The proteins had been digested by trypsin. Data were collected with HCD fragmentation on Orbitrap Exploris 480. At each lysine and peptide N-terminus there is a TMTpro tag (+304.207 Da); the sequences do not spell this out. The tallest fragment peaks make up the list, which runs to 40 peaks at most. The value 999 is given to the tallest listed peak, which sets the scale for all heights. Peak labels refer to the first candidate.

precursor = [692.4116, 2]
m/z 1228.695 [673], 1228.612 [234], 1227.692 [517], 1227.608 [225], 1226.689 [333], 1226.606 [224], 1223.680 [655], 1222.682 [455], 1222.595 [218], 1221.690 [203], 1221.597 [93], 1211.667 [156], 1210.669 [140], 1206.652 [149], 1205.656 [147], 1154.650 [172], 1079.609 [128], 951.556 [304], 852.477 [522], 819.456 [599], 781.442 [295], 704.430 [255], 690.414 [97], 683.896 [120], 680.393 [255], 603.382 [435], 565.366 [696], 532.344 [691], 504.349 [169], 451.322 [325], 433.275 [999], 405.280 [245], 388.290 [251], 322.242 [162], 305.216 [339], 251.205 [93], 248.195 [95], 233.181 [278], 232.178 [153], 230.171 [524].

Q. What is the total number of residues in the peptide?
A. Number of residues: 7.

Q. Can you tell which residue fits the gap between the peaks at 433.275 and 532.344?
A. Delta = 99.069; match: valine (V) (residue mass 99.068).

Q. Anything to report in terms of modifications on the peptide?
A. No, none.

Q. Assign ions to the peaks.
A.
305.22	tag ion
405.28	a1
433.28	b1
451.32	y1
504.35	a2
532.34	b2
565.37	y2
603.38	b3
680.39	y3
683.90	p-NH3++
704.43	b4
781.44	y4
819.46	b5
852.48	y5
951.56	y6

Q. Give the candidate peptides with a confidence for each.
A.
* QVATDNK	0.99

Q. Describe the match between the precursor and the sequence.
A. m/z calculated: 692.4080. Resulting error: +5.2 ppm.